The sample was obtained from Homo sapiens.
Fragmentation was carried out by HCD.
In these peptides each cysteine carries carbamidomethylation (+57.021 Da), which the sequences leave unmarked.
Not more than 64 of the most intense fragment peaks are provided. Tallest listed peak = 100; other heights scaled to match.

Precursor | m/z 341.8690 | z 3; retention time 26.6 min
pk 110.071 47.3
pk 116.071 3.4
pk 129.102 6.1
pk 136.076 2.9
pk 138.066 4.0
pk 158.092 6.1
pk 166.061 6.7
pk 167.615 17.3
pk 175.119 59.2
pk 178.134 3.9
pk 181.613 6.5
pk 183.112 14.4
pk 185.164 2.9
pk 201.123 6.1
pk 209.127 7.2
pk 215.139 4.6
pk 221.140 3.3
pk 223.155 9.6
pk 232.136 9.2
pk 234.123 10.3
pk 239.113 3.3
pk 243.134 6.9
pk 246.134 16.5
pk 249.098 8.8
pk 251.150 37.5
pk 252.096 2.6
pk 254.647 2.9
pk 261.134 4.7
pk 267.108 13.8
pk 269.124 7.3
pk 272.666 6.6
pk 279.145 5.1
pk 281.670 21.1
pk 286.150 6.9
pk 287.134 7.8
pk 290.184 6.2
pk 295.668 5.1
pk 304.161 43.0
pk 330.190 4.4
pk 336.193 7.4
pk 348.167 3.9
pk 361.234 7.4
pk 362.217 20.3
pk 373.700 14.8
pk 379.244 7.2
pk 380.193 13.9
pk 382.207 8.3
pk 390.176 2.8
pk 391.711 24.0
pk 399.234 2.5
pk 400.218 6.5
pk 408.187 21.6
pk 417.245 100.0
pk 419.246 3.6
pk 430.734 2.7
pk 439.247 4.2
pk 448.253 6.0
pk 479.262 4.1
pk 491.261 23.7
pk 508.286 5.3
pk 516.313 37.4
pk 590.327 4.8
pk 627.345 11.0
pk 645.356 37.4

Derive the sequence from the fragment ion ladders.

Precursor m/z = 341.8690, charge = 3+, neutral mass = 1022.585 Da.

y series, read from the C-terminus, beginning at water plus a proton (19.018):
y1 175.119: +156.101 = R
y2 304.161: +129.042 = E
y3 417.245: +113.084 = L/I
y4 516.313: +99.068 = V
y5 645.356: +129.043 = E
Between the last y ion and the whole peptide (MH+): 378.24 = a gap, left open

b series (read from the N-terminus; start 1.007, a proton):
b(n) 379.244: +378.237 = a gap, left open
b(n) 508.286: +129.042 = E

Partial sequence: <gap 378.237>EVLER. Read L as L or I.

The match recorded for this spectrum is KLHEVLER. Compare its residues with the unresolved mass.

378.237: KLH, 378.238 by calculation
Calculated mass 1022.587 Da; observed 1022.585 Da.

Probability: 99%
Peak assignments:
  110.071 immonium H
  158.092 y1-NH3
  175.119 y1
  181.613 b3-NH3++
  209.127 y3++
  215.139 internal-LE-CO
  223.155 internal-LH-CO
  239.113 internal-HE-CO
  243.134 internal-LE
  246.134 b4-NH3++
  249.098 internal-HE-H2O
  251.150 internal-LH
  254.647 b4++
  267.108 internal-HE
  286.150 y2-H2O
  287.134 y2-NH3
  295.668 b5-NH3++
  304.161 y2
  336.193 precursor-NH3+++
  361.234 b3-H2O
  362.217 b3-NH3
  379.244 b3
  380.193 internal-LHE
  391.711 y6++
  399.234 y3-H2O
  400.218 y3-NH3
  417.245 y3
  439.247 y7-H2O++
  448.253 y7++
  479.262 internal-LHEV
  491.261 b4-NH3
  508.286 b4
  516.313 y4
  590.327 b5-NH3
  627.345 y5-H2O
  645.356 y5